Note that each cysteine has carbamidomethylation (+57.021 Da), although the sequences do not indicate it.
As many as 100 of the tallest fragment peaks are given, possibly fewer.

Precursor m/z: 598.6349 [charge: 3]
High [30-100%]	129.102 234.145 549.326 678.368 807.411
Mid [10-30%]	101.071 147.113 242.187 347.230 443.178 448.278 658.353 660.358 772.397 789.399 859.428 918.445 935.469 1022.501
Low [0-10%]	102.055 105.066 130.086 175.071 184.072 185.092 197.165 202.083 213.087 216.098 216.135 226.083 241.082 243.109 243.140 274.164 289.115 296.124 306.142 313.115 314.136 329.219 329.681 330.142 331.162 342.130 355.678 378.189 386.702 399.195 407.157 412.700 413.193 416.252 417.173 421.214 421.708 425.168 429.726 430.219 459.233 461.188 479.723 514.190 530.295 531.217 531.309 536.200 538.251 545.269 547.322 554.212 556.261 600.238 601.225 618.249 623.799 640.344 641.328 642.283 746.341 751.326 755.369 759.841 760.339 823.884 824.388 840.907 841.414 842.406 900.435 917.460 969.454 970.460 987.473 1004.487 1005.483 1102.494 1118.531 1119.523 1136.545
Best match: no peptide assigned
Measured neutral mass: 1792.883 Da

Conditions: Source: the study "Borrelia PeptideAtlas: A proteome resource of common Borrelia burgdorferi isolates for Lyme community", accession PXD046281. The sample material stems from Borreliella burgdorferi. Recorded for this sample: run type: fraction series; strain: B31-5A4; extract: total proteome, high pH reversed-phase fractionation; fraction: fraction 6.